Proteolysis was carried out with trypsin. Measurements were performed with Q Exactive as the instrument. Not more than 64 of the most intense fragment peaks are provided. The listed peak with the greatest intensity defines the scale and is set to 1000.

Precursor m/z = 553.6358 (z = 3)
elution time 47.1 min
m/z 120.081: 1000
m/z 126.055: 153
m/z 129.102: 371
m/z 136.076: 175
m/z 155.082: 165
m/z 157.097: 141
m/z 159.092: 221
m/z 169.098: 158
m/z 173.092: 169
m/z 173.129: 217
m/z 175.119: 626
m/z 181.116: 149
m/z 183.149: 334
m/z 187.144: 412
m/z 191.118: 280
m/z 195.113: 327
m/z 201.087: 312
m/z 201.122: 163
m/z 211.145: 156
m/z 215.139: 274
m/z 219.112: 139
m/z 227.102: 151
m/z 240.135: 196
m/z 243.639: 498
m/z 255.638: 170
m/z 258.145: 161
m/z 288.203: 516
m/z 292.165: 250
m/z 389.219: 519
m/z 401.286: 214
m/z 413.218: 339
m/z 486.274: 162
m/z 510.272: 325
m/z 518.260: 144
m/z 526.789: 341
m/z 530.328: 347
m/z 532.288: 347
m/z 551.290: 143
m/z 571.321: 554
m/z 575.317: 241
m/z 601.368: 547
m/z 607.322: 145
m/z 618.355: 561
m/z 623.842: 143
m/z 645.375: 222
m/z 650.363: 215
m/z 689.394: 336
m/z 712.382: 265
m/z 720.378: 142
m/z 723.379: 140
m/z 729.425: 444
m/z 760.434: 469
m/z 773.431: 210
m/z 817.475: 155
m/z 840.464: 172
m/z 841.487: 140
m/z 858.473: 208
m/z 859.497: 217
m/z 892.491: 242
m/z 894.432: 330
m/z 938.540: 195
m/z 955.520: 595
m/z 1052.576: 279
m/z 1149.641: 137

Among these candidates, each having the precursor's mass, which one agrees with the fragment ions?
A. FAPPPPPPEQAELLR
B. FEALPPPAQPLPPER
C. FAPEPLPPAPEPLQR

Choice A (FAPPPPPPEQAELLR).

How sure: 99%
Fragment ions:
120.08,F immonium
175.12,y1
955.52,y8
601.37,y5
389.22,internal PPPP
288.20,y2
729.43,y6
530.33,y4
526.79,y9²⁺
413.22,b4
195.11,internal PP
510.27,b5
201.09,internal AE
191.12,a2
1052.58,y9
712.38,y13-NH3²⁺
292.17,internal PPP
575.32,y10²⁺
401.29,y3
858.47,y7
840.46,y7-H2O
173.09,internal AE-CO
486.27,internal PPPPP
169.10,internal AP
227.10,internal PE
607.32,b6
518.26,internal PPPPE
623.84,y11²⁺
219.11,b2
1149.64,y10